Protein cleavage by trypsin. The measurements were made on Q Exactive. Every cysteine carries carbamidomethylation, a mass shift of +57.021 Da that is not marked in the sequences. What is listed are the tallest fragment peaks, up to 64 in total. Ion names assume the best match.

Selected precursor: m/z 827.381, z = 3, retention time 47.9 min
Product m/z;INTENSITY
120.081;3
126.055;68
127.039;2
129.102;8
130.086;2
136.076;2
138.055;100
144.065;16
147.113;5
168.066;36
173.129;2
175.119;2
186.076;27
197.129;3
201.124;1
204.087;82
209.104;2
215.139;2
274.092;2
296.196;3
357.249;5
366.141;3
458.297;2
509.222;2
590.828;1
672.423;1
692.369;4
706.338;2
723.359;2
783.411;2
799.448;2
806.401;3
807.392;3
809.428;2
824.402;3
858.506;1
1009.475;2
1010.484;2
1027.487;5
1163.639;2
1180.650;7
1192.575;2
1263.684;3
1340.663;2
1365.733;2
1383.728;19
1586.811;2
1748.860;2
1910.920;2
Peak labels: 129.102: y1-H2O, 130.086: y1-NH3, 138.055: HexNAc fragment, 144.065: HexNAc fragment, 147.113: y1, 168.066: HexNAc-2H2O, 186.076: HexNAc-H2O, 197.129: int. TL-H2O, 204.087: HexNAc, 209.104: b2, 215.139: int. TL, 357.249: y3, 366.141: HexHexNAc, 458.297: y4, 509.222: b4, 590.828: Y0^2+, 672.423: y6, 692.369: Y1^2+, 706.338: b6-NH3, 723.359: b6, 806.401: b7-H2O, 807.392: b7-NH3, 824.402: b7, 858.506: y7, 1180.650: Y0, 1383.728: Y1, 1586.811: Y2, 1748.860: Y3, 1910.920: Y4
Peptide matches:
#1 HAN[Glycan:HexNAc4Hex3]WTLTPLK picked at isotope +1 | 0.90
Intensity explained: 76%
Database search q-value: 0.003
Observed mass: 2479.121 Da (M+1 peak)
Residues whose order the peaks leave open: H1-A2, T5-L6, P8-L9